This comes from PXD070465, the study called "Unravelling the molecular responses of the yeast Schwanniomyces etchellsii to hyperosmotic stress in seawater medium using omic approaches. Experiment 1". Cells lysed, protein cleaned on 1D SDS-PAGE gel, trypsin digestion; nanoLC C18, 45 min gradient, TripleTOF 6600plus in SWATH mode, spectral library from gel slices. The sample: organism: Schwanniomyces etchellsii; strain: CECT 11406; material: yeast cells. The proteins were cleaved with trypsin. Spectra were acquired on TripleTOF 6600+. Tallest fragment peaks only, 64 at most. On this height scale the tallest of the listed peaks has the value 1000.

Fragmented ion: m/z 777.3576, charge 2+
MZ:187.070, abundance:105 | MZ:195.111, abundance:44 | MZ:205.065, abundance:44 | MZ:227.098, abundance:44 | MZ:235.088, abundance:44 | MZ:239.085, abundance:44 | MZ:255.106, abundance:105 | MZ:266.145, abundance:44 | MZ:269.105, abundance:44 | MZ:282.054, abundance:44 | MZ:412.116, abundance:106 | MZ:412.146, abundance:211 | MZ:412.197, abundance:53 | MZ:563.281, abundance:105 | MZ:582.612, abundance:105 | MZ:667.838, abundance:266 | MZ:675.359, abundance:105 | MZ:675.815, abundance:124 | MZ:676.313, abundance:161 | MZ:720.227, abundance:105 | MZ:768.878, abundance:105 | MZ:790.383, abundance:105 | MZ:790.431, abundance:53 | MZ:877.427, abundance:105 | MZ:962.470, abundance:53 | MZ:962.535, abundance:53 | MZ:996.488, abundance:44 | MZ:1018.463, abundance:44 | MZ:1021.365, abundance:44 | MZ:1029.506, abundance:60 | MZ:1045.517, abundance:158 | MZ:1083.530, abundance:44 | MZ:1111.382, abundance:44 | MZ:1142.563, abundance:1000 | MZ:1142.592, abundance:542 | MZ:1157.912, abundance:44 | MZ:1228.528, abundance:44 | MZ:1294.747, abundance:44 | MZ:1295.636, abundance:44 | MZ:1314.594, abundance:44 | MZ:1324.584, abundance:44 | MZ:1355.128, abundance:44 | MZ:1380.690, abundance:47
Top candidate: [-17.0265]-QGGGEPPASDSELAQK
Confidence: good, 90%
Precursor error: +0.1 ppm; Explained intensity: 38%; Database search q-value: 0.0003; Precursor neutral mass: 1552.701 Da
Ion assignments: 675.359 = y(6), 790.383 = y(7), 877.427 = y(8), 1045.517 = y(10), 1142.563 = y(11), 412.146 = b(5), 563.281 = y(11)-NH3^2